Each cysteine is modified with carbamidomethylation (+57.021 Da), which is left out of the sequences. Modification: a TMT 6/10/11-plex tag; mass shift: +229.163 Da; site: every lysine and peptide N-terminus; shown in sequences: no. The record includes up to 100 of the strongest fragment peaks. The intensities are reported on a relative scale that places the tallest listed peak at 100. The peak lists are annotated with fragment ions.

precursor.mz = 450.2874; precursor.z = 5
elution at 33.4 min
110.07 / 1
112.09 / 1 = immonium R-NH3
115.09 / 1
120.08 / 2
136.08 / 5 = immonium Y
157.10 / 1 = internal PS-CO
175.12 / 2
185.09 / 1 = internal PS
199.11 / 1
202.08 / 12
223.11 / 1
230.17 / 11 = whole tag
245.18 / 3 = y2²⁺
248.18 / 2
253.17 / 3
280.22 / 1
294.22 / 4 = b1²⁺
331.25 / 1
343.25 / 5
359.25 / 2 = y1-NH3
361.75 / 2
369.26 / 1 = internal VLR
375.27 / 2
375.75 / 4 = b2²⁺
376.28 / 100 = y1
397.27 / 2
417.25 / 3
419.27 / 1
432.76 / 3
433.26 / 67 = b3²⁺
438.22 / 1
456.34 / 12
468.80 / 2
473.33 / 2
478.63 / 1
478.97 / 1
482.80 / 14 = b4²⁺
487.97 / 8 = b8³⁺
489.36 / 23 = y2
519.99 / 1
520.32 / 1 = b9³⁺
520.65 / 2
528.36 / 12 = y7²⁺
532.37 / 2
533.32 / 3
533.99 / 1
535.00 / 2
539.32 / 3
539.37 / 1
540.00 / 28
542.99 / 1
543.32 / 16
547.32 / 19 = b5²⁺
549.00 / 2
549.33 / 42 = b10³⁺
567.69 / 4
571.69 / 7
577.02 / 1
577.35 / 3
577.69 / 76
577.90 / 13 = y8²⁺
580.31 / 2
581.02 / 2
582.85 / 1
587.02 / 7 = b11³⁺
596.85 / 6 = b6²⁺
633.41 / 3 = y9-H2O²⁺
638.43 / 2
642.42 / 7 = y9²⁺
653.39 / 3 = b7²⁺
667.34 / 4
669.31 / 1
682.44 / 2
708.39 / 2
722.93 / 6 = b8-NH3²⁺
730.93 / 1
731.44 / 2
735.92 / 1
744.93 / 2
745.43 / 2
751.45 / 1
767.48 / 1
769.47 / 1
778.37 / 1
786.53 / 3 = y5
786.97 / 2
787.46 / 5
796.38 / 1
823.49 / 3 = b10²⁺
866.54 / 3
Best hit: KYDVEVLRPSIIK
Estimated confidence: very high, 99%
Alternatives: none in contention
Modifications: only the fixed ones
Chemical formula: C96[13C]12H182N21[15N]3O26
Calculated mass: 2246.3971 Da
Precursor error: +1.6 ppm
Share of listed intensity explained: 59%
Observed mass: 2246.401 Da

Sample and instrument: The analysed material came from Chryseobacterium sp. P567. Sample details: strain: WX1; material: cells; time: 24 h; medium: doxycycline degradation medium. Digestion was done with trypsin. The fragmentation method was HCD, and the measurements were made on Orbitrap Exploris 480.